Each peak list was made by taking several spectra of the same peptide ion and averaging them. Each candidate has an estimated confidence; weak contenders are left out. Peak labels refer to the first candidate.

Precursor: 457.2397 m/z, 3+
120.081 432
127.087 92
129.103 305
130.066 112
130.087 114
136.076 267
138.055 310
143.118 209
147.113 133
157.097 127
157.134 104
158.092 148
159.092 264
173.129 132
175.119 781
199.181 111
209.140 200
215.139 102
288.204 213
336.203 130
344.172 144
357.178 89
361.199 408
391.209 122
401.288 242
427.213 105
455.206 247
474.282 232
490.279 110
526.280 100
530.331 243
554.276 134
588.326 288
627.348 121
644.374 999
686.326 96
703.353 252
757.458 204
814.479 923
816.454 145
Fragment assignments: 175.12 = y(1) +R; 361.20 = y(2) +W; 474.28 = y(3) +I; 588.33 = y(4) +N; 703.35 = y(5) +N(deam); 455.21 = b(4); 554.28 = b(5) +V; 158.09 = y(1)-NH3; 344.17 = y(2)-NH3; 686.33 = y(5)-NH3; 391.21 = b(4)-CH4SO; 490.28 = b(5)-CH4SO; 427.21 = a(4); 526.28 = a(5); 336.20 = int VHV; 159.09 = imm W
Proposed peptides:
  AM(ox)VHVLN(deam)NIWR (prob. 90%)
  AM(ox)VHVLNN(deam)IWR (prob. 5%)
The peaks do not settle the modification site.
Chemical formula: C61H96N18O16S | Intensity explained: 38% | Bonds covered: 7 of 10 | From protein: 2-isopropylmalate synthase (leuA, P09151)

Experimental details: In terms of species, the sample is from Escherichia coli. The fragmentation method was HCD.